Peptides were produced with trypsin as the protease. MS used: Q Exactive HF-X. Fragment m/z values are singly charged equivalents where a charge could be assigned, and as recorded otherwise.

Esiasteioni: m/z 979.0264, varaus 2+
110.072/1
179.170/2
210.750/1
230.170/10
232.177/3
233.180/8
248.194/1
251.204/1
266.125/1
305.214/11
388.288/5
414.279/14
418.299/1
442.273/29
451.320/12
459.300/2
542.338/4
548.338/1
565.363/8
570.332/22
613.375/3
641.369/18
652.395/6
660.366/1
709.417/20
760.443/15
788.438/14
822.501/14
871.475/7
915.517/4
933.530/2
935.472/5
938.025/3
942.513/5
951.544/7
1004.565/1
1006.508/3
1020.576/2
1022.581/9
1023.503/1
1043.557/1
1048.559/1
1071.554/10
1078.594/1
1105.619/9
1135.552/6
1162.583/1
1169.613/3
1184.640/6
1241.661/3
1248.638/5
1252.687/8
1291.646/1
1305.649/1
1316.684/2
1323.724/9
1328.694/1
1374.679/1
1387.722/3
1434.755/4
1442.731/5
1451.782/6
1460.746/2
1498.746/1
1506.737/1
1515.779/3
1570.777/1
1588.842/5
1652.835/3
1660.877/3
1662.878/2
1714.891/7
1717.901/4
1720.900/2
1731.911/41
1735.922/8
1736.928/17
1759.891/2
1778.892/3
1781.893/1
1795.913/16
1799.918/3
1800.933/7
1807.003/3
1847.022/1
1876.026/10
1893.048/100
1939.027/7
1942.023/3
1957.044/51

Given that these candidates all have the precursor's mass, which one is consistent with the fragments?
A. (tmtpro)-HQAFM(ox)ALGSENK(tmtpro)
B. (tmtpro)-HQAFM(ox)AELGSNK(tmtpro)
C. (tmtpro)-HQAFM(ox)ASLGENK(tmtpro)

B
Matched b and y ion counts: 15 for A, 21 for B and 15 for C.

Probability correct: 0.99
Ion assignments:
y1	451.320
y2	565.363
y3	652.395
y4	709.417
y5	822.501
y6	951.544
y7	1022.581
y8	1169.613
y9	1316.684
y10	1387.722
y11	1515.779
b1	442.273
b2	570.332
b3	641.369
b4	788.438
b5	935.472
b6	1006.508
b7	1135.552
b8	1248.638
b9	1305.649
b11	1506.737
y2-NH3	548.338
y6-H2O	933.530
y7-H2O	1004.565
y8-CH4SO	1105.619
y9-CH4SO	1252.687
y10-CH4SO	1323.724
y11-CH4SO	1451.782
y11-NH3	1498.746
b5-CH4SO	871.475
b6-CH4SO	942.513
b7-CH4SO	1071.554
b8-CH4SO	1184.640
b9-CH4SO	1241.661
b10-CH4SO	1328.694
b10-H2O	1374.679
b11-CH4SO	1442.731
a1	414.279
a2	542.338
a3	613.375
a4	760.443
p	1957.044
Imm-H	110.072
cleaved tag	305.214